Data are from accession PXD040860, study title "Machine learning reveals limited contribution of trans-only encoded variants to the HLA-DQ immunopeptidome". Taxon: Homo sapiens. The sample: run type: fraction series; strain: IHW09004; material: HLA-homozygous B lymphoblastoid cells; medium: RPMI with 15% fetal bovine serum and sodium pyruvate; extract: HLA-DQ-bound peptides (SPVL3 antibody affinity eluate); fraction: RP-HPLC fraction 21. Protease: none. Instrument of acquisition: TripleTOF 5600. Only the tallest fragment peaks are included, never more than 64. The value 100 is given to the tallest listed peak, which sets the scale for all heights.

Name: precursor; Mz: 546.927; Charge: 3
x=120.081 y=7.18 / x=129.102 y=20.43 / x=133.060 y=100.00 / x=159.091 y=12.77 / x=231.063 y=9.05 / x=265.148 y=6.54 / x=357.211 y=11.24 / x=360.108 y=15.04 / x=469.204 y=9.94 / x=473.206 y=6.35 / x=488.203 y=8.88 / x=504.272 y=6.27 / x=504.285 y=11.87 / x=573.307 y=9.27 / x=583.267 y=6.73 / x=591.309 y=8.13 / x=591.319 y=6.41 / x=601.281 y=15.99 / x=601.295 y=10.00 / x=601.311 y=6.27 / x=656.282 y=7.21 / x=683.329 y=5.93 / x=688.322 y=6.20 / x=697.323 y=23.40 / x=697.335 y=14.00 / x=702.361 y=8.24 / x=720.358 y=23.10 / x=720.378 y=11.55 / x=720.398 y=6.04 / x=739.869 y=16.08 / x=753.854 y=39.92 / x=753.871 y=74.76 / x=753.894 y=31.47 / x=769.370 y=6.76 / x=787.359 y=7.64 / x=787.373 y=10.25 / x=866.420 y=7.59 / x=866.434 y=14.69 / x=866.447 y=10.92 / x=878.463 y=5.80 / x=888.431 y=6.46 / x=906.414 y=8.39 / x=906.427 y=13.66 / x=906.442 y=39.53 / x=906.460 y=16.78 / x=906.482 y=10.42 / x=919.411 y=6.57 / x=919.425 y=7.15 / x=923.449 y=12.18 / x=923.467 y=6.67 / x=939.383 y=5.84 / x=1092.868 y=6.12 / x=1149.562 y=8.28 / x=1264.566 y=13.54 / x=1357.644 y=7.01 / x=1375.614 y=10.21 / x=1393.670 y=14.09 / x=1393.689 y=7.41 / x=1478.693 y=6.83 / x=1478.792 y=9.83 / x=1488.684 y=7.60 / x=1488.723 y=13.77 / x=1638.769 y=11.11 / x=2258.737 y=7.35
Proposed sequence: KIDFSEWKDDELN (prob. 99%)
Formula: C73H107N17O26; Matched intensity: 39%; Bond coverage: 9 of 12; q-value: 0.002; Species: Homo sapiens
Assignments:
x=120.081 y=7.18 imm F / x=129.102 y=20.43 ? / x=133.060 y=100.00 y1 / x=159.091 y=12.77 imm W / x=231.063 y=9.05 ? / x=265.148 y=6.54 ? / x=357.211 y=11.24 b3 / x=360.108 y=15.04 ? / x=469.204 y=9.94 ? / x=473.206 y=6.35 ? / x=488.203 y=8.88 ? / x=504.272 y=6.27 ? / x=504.285 y=11.87 b4 / x=573.307 y=9.27 b5-18 / x=583.267 y=6.73 ? / x=591.309 y=8.13 b5 / x=591.319 y=6.41 ? / x=601.281 y=15.99 ? / x=601.295 y=10.00 ? / x=601.311 y=6.27 ? / x=656.282 y=7.21 ? / x=683.329 y=5.93 ? / x=688.322 y=6.20 b11-18^2+ / x=697.323 y=23.40 b11^2+ / x=697.335 y=14.00 ? / x=702.361 y=8.24 ? / x=720.358 y=23.10 b6 / x=720.378 y=11.55 ? / x=720.398 y=6.04 ? / x=739.869 y=16.08 ? / x=753.854 y=39.92 b12^2+ / x=753.871 y=74.76 ? / x=753.894 y=31.47 ? / x=769.370 y=6.76 ? / x=787.359 y=7.64 ? / x=787.373 y=10.25 ? / x=866.420 y=7.59 ? / x=866.434 y=14.69 ? / x=866.447 y=10.92 ? / x=878.463 y=5.80 ? / x=888.431 y=6.46 b7-18 / x=906.414 y=8.39 ? / x=906.427 y=13.66 ? / x=906.442 y=39.53 b7 / x=906.460 y=16.78 ? / x=906.482 y=10.42 ? / x=919.411 y=6.57 y7 / x=919.425 y=7.15 ? / x=923.449 y=12.18 ? / x=923.467 y=6.67 ? / x=939.383 y=5.84 ? / x=1092.868 y=6.12 ? / x=1149.562 y=8.28 b9 / x=1264.566 y=13.54 b10 / x=1357.644 y=7.01 ? / x=1375.614 y=10.21 b11-18 / x=1393.670 y=14.09 ? / x=1393.689 y=7.41 ? / x=1478.693 y=6.83 ? / x=1478.792 y=9.83 ? / x=1488.684 y=7.60 b12-18 / x=1488.723 y=13.77 ? / x=1638.769 y=11.11 ? / x=2258.737 y=7.35 ?